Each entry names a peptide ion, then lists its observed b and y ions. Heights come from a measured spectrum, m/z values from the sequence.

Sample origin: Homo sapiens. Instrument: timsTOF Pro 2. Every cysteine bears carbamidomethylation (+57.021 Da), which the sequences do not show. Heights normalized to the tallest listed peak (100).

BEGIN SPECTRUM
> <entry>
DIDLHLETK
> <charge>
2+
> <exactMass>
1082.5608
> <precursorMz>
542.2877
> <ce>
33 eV
mass/charge	Int.	annotation
229.118	44	b_2
248.160	97	y_2
344.145	100	b_3
377.203	76	y_3
490.287	53	y_4
594.288	32	b_5
627.346	46	y_5
740.430	20	y_6
836.415	14	b_7
855.457	25	y_7
937.463	30	b_8
968.541	16	y_8
END SPECTRUM

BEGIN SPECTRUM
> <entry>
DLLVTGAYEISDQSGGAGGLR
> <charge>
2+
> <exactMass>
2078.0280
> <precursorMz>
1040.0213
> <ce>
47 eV
mass/charge	Int.	annotation
229.118	38	b_2
342.202	100	b_3
345.224	23	y_3
402.246	27	y_4
441.271	35	b_4
473.283	60	y_5
530.305	30	y_6
542.318	35	b_5
587.326	22	y_7
599.340	34	b_6
670.377	27	b_7
674.358	30	y_8
802.417	51	y_9
833.440	14	b_8
917.444	28	y_10
962.483	42	b_9
1004.476	43	y_11
1075.567	23	b_10
1117.560	69	y_12
1162.599	16	b_11
1246.602	41	y_13
1277.626	15	b_12
1409.666	18	y_14
1480.703	9	y_15
1492.717	5	b_14
1537.724	30	y_16
1638.772	13	y_17
1677.797	21	b_17
END SPECTRUM

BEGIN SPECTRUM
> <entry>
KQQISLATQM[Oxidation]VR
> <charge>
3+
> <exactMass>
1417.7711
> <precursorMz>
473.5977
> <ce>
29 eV
mass/charge	Int.	annotation
274.187	55	y_2
293.171	42	b_5²⁺
385.219	70	b_3
421.223	7	y_3
498.303	87	b_4
549.281	70	y_4
585.336	38	b_5
650.329	92	y_5
698.420	59	b_6
721.366	100	y_6
769.457	61	b_7
834.450	42	y_7
921.482	33	y_8
998.563	46	b_9
END SPECTRUM

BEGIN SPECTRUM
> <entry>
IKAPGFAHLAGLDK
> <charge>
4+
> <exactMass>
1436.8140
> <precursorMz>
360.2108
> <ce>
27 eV
mass/charge	Int.	annotation
375.224	100	y_3
432.245	55	y_4
503.282	42	y_5
616.366	48	y_6
646.362	7	b_13²⁺
1028.552	74	y_10
END SPECTRUM

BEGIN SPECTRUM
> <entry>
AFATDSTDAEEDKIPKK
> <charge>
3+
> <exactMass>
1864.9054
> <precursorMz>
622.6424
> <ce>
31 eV
mass/charge	Int.	annotation
219.113	28	b_2
372.261	60	y_3
529.298	33	y_9²⁺
586.812	35	y_10²⁺
613.440	24	y_5
680.851	40	y_12²⁺
728.466	3	y_6
738.365	50	y_13²⁺
788.889	55	y_14²⁺
824.407	100	y_15²⁺
857.509	22	y_7
897.941	28	y_16²⁺
986.552	44	y_8
1057.589	3	y_9
1273.663	23	y_11
END SPECTRUM

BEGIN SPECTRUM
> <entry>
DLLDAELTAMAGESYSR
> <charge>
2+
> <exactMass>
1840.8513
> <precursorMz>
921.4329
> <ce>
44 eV
mass/charge	Int.	annotation
425.214	7	y_3
457.229	81	b_4
512.246	36	y_4
528.266	63	b_5
641.289	52	y_5
657.309	38	b_6
698.310	70	y_6
769.348	100	y_7
770.393	40	b_7
871.441	17	b_8
900.388	85	y_8
942.478	29	b_9
971.425	38	y_9
1072.473	35	y_10
1073.518	38	b_10
1144.555	25	b_11
1185.557	31	y_11
1201.577	40	b_12
1314.599	6	y_12
1385.637	27	y_13
1500.663	27	y_14
1613.748	12	y_15
END SPECTRUM